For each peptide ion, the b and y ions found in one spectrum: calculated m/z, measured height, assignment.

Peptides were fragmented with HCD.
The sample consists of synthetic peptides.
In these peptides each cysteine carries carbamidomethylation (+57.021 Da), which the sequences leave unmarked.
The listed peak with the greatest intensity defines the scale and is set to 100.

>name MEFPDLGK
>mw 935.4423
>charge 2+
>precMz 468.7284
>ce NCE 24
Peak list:
147.113; 2 <y1+>
204.134; 4 <y2+>
261.090; 83 <b2+>
265.153; 3 <y5++>
317.218; 14 <y3+>
338.687; 9 <y6++>
408.159; 10 <b3+>
432.245; 4 <y4+>
529.298; 55 <y5+>
620.238; 1 <b5+>
676.366; 100 <y6+>
805.409; 37 <y7+>

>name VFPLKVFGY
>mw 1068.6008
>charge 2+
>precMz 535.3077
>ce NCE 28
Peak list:
182.081; 3 <y1+>
239.103; 2 <y2+>
247.144; 16 <b2+>
412.239; 100 <y7++>
485.773; 7 <y8++>
585.376; 6 <b5+>
613.334; 6 <y5+>
726.419; 5 <y6+>
823.471; 59 <y7+>

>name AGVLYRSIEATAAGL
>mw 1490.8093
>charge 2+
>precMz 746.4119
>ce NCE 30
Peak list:
129.066; 18 <b2+>
132.102; 72 <y1+>
189.123; 97 <y2+>
228.134; 51 <b3+>
260.160; 69 <y3+>
331.198; 18 <y4+>
495.274; 60 <b9++>
504.282; 17 <b5+>
530.793; 31 <b10++>
581.317; 54 <b11++>
616.835; 18 <b12++>
652.354; 22 <b13++>
680.865; 23 <b14++>
747.415; 17 <b7+>
860.499; 54 <b8+>
988.542; 14 <y10+>
989.541; 75 <b9+>
1060.579; 60 <b10+>
1151.605; 17 <y11+>
1161.626; 51 <b11+>
1232.663; 100 <b12+>
1303.700; 26 <b13+>
1360.722; 23 <b14+>